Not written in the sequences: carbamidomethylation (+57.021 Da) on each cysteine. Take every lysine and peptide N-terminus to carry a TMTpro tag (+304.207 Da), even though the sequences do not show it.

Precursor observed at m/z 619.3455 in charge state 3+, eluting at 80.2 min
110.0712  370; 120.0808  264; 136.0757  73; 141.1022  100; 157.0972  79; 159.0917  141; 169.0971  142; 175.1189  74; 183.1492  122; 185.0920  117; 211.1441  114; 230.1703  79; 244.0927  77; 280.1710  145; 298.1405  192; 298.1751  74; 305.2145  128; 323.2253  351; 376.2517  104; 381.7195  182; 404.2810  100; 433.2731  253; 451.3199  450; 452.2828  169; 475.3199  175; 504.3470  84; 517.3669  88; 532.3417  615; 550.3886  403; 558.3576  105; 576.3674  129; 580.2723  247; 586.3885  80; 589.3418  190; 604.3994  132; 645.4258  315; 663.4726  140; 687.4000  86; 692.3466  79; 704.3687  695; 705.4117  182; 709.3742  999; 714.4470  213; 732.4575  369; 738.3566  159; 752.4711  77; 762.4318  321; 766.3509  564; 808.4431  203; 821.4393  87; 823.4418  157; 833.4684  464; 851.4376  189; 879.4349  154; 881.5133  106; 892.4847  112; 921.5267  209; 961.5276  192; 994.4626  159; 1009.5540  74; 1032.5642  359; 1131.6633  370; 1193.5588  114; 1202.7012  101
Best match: CDWIDQAIVK [secure, 99%]
PTMs: only the fixed ones
Calculated mass: 1855.0159 Da
Error: -0.7 ppm
Share of listed intensity explained: 21%
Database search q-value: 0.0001
Matched peaks: 159.0917 (imm. W) | 305.2145 (intact tag) | 451.3199 (y1) | 550.3886 (y2) | 580.2723 (b2) | 663.4726 (y3) | 738.3566 (a3) | 766.3509 (b3) | 851.4376 (a4) | 879.4349 (b4) | 994.4626 (b5) | 1193.5588 (b7)

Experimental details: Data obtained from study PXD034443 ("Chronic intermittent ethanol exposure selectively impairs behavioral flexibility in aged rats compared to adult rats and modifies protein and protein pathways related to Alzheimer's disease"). Organism of origin: Rattus norvegicus. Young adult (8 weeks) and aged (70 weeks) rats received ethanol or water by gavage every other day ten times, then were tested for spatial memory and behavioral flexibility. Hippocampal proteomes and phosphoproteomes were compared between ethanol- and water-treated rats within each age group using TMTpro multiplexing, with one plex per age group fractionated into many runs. Sample details: material: hippocampus; time: aged (70 weeks old at start); tmt mix: ethanol gavage and water gavage rats; fraction: 3. For digestion, trypsin was used. Source instrument: Q Exactive HF.